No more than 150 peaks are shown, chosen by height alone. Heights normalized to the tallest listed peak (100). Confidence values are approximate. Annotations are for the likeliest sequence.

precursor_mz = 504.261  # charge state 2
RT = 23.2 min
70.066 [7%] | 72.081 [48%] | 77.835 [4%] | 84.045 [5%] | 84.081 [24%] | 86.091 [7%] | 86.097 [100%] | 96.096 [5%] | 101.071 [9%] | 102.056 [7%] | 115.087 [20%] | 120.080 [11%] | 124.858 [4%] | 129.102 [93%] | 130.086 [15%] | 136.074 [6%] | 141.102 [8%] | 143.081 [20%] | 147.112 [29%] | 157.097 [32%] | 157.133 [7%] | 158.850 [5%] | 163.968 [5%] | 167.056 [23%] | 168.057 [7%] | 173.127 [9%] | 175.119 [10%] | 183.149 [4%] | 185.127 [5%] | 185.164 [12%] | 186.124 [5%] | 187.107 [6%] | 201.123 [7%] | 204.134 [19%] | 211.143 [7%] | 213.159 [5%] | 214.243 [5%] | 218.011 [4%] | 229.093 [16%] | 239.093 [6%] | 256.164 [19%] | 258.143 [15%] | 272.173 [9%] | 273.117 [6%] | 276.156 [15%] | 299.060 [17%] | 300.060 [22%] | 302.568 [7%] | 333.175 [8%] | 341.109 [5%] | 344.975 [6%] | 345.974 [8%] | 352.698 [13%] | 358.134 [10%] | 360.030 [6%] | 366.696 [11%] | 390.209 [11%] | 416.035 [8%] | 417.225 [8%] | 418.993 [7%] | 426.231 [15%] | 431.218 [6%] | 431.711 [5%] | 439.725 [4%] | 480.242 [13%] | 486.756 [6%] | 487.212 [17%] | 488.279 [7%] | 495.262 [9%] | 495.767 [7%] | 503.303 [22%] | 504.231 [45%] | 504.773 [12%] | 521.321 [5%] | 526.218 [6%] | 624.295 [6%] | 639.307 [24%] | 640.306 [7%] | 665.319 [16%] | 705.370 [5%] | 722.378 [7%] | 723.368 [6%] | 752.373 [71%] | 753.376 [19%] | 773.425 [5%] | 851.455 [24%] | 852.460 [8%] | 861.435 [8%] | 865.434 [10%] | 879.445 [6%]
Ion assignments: 147.112: y1 +K, 276.156: y2 +E, 333.175: y3 +G, 480.242: y4 +F, 665.319: y6 +GQ, 865.434: y8 +LS, 143.081: b2 +AA, 256.164: b3 +L, 129.102: y1-H2O, 130.086: y1-NH3, 258.143: y2-H2O, 115.087: a2, 273.117: internal SGQ, 84.045: immonium E-H2O, 84.081: immonium K-NH3, 86.097: immonium L/I, 101.071: immonium Q, 102.056: immonium E, 120.080: immonium F
Peptide candidates:
1) AALSGQFGEK (prob. 99%)
PTMs: none
Chemical formula: C44H70N12O15
Matched intensity: 35%
Backbone bonds with an ion: 7 of 9
Organism: Aspergillus brasiliensis
Observed mass: 1006.507 Da
Residues the ladder does not order: G5-Q6

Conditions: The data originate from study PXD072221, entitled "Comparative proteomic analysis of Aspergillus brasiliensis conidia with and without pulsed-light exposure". The origin of the sample is Aspergillus brasiliensis CBS 101740. The proteins had been digested by trypsin. Acquisition was done on Q Exactive HF.